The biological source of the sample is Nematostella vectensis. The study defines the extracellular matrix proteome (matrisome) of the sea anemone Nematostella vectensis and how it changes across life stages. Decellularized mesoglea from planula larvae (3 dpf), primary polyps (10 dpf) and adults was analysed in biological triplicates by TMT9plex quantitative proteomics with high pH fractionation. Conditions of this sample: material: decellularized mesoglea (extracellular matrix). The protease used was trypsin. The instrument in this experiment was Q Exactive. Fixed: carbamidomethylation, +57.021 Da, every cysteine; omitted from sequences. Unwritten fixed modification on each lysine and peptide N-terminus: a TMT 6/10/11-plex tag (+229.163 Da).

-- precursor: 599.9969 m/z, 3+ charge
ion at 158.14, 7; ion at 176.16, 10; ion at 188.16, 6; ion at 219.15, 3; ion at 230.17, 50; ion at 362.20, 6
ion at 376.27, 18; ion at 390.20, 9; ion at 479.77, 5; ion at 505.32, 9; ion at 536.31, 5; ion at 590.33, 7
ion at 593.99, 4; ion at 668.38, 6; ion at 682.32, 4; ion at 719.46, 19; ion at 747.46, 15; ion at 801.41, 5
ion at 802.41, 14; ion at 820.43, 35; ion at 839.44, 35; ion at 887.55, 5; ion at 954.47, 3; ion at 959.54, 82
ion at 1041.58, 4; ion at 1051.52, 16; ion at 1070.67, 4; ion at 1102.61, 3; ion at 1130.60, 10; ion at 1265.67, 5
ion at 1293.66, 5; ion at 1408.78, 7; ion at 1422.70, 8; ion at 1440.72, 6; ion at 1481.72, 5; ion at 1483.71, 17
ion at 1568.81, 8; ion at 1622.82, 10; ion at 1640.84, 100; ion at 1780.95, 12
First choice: CKPDGNYEK [near certain]
PTMs: only the fixed ones | Molecular formula: C70[13C]12H131N16[15N]3O23S | Calculated mass: 1796.9700 Da | Precursor error: -0.6 ppm | Share of listed intensity explained: 53% | Backbone bonds with an ion: 7 of 8 | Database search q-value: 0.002 | Protein's organism: Nematostella vectensis | Measured neutral mass: 1796.969 Da | Residues whose order the peaks leave open: G5-N6
Assignments: b4 = 959.54, intact tag = 230.17, y5 = 839.44, a2 = 719.46, y1 = 376.27, y7 = 1051.52, b2 = 747.46, b6 = 1130.60, b1 = 390.20, y2 = 505.32, b8 = 1422.70, y8 = 1408.78, y3 = 668.38, a1 = 362.20, b7 = 1293.66, a7 = 1265.67, precursor-H2O 3+ = 593.99, a6 = 1102.61, y6 = 954.47